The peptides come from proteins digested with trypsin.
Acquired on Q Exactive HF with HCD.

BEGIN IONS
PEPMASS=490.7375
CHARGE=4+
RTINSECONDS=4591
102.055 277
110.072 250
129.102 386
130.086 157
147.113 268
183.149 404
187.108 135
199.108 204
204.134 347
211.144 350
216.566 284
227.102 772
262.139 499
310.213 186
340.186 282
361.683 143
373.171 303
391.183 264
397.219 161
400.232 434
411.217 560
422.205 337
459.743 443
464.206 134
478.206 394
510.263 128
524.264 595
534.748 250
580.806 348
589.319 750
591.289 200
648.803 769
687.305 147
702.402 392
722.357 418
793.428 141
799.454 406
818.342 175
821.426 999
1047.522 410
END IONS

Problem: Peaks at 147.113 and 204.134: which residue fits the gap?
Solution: The spacing of 57.021 matches glycine (G), whose residue mass is 57.021.

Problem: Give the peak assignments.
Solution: 648.803 b11²⁺ | 478.206 b8²⁺ | 129.102 y1-H2O | 204.134 y2 | 422.205 y4 | 102.055 imm E | 147.113 y1 | 110.072 imm H | 534.748 b9²⁺ | 591.289 b10²⁺ | 818.342 b7 | 130.086 y1-NH3 | 687.305 b6 | 187.108 a2

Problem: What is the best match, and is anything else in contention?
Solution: DVRNSDMHLLDLESMGK 0.99
Probable second peptide in the scan: GHRIEEVPELPLVVEDK (4+, m/z 490.52): 262.139 y2 | 391.183 y3 | 589.319 y5 | 702.402 y6 | 722.357 b6 | 799.454 y7 | 821.426 b7 | 1047.522 b9